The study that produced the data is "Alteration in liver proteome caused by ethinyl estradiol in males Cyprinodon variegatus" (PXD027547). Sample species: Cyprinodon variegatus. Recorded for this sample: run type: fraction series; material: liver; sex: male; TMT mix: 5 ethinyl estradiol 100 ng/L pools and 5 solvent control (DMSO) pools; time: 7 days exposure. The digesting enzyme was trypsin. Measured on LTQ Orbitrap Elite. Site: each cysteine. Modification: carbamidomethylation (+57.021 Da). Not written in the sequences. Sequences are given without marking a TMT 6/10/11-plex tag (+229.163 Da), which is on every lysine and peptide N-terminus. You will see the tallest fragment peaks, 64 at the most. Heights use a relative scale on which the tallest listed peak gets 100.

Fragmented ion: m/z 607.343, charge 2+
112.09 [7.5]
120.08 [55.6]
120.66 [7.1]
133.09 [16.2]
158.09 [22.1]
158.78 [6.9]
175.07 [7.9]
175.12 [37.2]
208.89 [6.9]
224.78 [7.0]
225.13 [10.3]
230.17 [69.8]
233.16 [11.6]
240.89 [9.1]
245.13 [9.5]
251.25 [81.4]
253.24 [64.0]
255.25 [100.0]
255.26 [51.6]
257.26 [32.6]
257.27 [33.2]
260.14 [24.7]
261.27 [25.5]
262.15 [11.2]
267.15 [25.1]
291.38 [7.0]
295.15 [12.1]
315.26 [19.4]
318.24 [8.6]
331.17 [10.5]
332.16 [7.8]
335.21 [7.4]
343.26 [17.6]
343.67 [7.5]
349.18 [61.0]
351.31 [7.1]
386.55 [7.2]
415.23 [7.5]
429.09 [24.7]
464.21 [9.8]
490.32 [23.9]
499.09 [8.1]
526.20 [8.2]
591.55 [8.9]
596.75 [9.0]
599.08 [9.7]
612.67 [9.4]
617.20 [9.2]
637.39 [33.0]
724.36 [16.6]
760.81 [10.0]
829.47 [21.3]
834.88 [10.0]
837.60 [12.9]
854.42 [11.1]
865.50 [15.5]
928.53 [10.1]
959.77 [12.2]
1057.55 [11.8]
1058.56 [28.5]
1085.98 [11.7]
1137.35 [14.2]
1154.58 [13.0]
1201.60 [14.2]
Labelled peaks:
| m/z | ion |
|---|---|
| 175.12 | y1 +R |
| 262.15 | y2 +S |
| 349.18 | y3 +S |
| 464.21 | y4 +D |
| 724.36 | y6 +FL |
| 343.26 | b1 +L |
| 490.32 | b2 +F |
| 637.39 | b3 +F |
| 865.50 | b5 +LD |
| 158.09 | y1-NH3 |
| 245.13 | y2-NH3 |
| 331.17 | y3-H2O |
| 332.16 | y3-NH3 |
| 315.26 | a1 |
| 112.09 | imm. R-NH3 |
| 120.08 | imm. F |
| 230.17 | cleaved tag |
Best match: LFFLDSSR
Reliability: 99%
Other contenders: none in contention
Mods: only the fixed ones
Chemical formula: C54[13C]4H89N12[15N]O15
Share of listed intensity explained: 33%
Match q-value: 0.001
Order not shown by the fragments: none